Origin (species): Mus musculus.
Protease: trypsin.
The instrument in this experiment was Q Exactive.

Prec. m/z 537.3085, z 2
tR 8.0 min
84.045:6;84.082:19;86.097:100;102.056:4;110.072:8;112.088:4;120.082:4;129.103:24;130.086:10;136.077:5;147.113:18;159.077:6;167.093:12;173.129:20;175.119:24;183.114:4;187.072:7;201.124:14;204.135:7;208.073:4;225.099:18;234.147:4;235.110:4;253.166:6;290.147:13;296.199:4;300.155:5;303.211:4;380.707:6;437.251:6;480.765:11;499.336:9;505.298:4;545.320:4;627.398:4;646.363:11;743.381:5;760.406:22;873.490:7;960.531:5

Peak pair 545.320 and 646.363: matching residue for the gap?
The spacing comes out at 101.043. That corresponds to threonine (T), residue mass 101.048.

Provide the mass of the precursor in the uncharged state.
Evaluating 2 × (m/z − 1.00728) gives 1072.602 Da.

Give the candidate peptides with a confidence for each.
LSINTQNKR
Certainty: very strong

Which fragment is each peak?
mz,ion
84.045,imm(Q-NH3)
84.082,imm(K-NH3)
86.097,imm(L/I)
112.088,imm(R-NH3)
173.129,a(2)
175.119,y(1)
183.114,b(2)-H2O
201.124,b(2)
296.199,b(3)-H2O
303.211,y(2)
380.707,y(6)(2+)
437.251,y(7)(2+)
480.765,y(8)(2+)
545.320,y(4)
646.363,y(5)
743.381,y(6)-NH3
760.406,y(6)
873.490,y(7)
960.531,y(8)

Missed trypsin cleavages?
1 altogether: after K8.

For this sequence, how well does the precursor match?
The m/z calculates to 537.3067, so the error is +3.3 ppm.

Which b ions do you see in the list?
b2.